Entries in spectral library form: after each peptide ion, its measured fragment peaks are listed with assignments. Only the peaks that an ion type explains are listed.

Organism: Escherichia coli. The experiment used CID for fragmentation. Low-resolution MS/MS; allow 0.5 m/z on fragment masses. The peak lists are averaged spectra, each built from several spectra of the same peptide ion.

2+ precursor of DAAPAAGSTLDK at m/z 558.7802
187.00 → 8 (b2)
258.00 → 16 (b3)
430.20 → 100 (y9^2)
465.70 → 25 (y10^2)
497.20 → 10 (b6)
498.20 → 1 (b6 13C)
549.60 → 7 (p-18^2)
620.20 → 14 (y6)
641.20 → 1 (b8)
691.20 → 4 (y7)
762.30 → 2 (y8)
859.30 → 86 (y9)
860.40 → 14 (y9 13C)
930.30 → 5 (y10)
Confidence: near certain, 99%

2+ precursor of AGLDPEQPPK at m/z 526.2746
244.20 → 4 (y2)
323.20 → 3 (y3-18)
341.20 → 57 (y3)
348.30 → 14 (y6^2)
357.10 → 47 (b4)
358.10 → 4 (b4 13C)
405.70 → 8 (y7^2)
462.30 → 16 (y8^2)
469.30 → 5 (y4)
470.20 → 1 (y4 13C)
490.90 → 6 (y9^2)
517.60 → 12 (p-18^2)
598.30 → 2 (y5)
694.40 → 8 (b7-17)
695.40 → 100 (y6)
696.40 → 24 (y6 13C)
711.40 → 52 (b7)
712.40 → 10 (b7 13C)
808.40 → 2 (b8)
809.30 → 1 (b8 13C)
810.40 → 35 (y7)
811.50 → 10 (y7 13C)
Confidence: near certain, 99%

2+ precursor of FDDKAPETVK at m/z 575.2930
263.00 → 4 (b2)
347.20 → 13 (y3)
378.00 → 11 (b3)
379.00 → 2 (b3 13C)
386.80 → 14 (y7^2)
444.30 → 100 (y8^2)
501.90 → 12 (y9^2)
506.10 → 8 (b4)
507.20 → 2 (b4 13C)
555.20 → 10 (y5-18)
559.20 → 12 (b5-18)
566.40 → 58 (p-18^2)
626.20 → 4 (y6-18)
644.30 → 53 (y6)
645.30 → 15 (y6 13C)
772.30 → 12 (y7)
773.40 → 5 (y7 13C)
803.20 → 7 (b7)
804.30 → 2 (b7 13C)
887.30 → 10 (y8 or b8-17)
904.40 → 3 (b8)
1003.20 → 9 (b9)
1004.30 → 4 (b9 13C)
Confidence: near certain, 99%

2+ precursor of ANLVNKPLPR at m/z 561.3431
186.10 → 13 (b2)
272.20 → 12 (y2)
281.30 → 3 (b3-18)
299.10 → 24 (b3)
362.70 → 7 (y6^2)
370.20 → 6 (a4)
398.20 → 8 (b4)
412.30 → 10 (y7^2)
468.80 → 37 (y8^2)
482.30 → 100 (y4)
483.30 → 23 (y4 13C)
495.20 → 9 (b5-17)
512.30 → 5 (b5)
552.60 → 74 (p-18^2)
610.40 → 23 (y5)
611.50 → 6 (y5 13C)
623.40 → 4 (b6-17)
707.50 → 8 (y6-17)
708.50 → 3 (y6-17 13C)
724.40 → 87 (y6)
725.50 → 24 (y6 13C)
823.40 → 35 (y7)
824.60 → 10 (y7 13C)
936.70 → 8 (y8)
937.60 → 3 (y8 13C)
Confidence: near certain, 99%